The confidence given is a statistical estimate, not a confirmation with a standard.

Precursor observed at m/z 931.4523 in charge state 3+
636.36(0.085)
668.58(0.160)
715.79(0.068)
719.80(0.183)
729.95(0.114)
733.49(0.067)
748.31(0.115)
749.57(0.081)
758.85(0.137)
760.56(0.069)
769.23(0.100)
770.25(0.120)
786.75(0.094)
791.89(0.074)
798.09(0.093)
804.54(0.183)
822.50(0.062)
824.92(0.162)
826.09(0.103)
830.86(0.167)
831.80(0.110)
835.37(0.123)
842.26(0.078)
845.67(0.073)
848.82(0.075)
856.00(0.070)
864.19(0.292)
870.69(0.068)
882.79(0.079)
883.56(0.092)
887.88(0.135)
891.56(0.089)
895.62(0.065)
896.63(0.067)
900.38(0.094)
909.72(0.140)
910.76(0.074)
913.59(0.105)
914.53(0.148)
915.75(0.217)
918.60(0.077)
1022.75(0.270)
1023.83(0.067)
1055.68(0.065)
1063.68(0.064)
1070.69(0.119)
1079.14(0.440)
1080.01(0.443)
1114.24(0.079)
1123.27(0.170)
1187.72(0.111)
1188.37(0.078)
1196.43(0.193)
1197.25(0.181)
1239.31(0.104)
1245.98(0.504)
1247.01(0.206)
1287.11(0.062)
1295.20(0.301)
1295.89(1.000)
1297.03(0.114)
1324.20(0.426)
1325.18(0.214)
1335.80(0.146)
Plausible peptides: {"IQHSITAQDHQPTPDSC(pam)IISM(ox)VVGQ": "weak, 60%"}
Fragment matches: y6 (636.36); y7 (749.57); y12 (1335.80); y16++ (900.38); b15++ (835.37); b18++ (1022.75); b19++ (1079.14); b21++ (1196.43); b22++ (1245.98); b23++ (1295.20); b7-H2O (733.49)

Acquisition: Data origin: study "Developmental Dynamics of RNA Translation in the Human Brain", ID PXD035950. Derived from Homo sapiens. Recorded for this sample: material: neurons. The protein sample was treated with trypsin for digestion. Tandem mass spectra were obtained on LTQ Orbitrap Velos by means of CID fragmentation. Fragments were measured at unit resolution, so match them within 0.5 m/z.